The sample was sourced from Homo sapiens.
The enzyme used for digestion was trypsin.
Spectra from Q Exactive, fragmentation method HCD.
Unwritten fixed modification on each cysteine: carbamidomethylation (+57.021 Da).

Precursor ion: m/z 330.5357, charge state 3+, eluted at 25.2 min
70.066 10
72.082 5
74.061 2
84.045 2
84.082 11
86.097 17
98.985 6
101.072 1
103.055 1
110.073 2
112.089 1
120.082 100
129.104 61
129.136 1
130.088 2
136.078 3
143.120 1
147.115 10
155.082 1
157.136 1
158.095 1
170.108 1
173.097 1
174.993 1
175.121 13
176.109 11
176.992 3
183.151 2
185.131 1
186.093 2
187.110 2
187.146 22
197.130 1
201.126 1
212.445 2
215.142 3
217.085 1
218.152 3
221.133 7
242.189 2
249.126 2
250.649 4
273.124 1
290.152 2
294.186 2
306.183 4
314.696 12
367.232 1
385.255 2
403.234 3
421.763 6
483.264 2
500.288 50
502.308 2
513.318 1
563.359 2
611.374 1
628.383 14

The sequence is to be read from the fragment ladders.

Given a precursor m/z of 330.5357 and a charge of 3+, the neutral mass equals 988.585 Da.

Reading the y ions from the C-terminus, with water plus a proton (19.018) as the start:
y1 175.121: +156.103 = R
y2 290.152: +115.031 = D
y3 403.234: +113.082 = L/I
y4 500.288: +97.054 = P
y5 628.383: +128.095 = K
Going from the last y ion to the whole peptide (MH+): 361.21 = an unread stretch

That gives <361.21>KPLDR; these steps do not settle the rest. L = Leu or Ile.

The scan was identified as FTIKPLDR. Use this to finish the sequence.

- FTI: calculated 361.200, observed 361.21
Total: 988.571 Da calculated, 988.585 Da from the precursor.

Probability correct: 99%
Assigned peaks: 70.066 = imm P, 74.061 = imm T, 84.082 = imm K-17, 86.097 = imm L/I, 112.089 = imm R-17, 120.082 = imm F, 158.095 = y1-17, 175.121 = y1, 187.146 = int TI-28, 197.130 = int TI-18, 215.142 = int TI, 221.133 = a2, 242.189 = int IK, 249.126 = b2, 250.649 = y4^2, 273.124 = y2-17, 290.152 = y2, 294.186 = b5^2, 306.183 = y5-17^2, 314.696 = y5^2, 403.234 = y3, 421.763 = y7^2, 483.264 = y4-17, 500.288 = y4, 628.383 = y5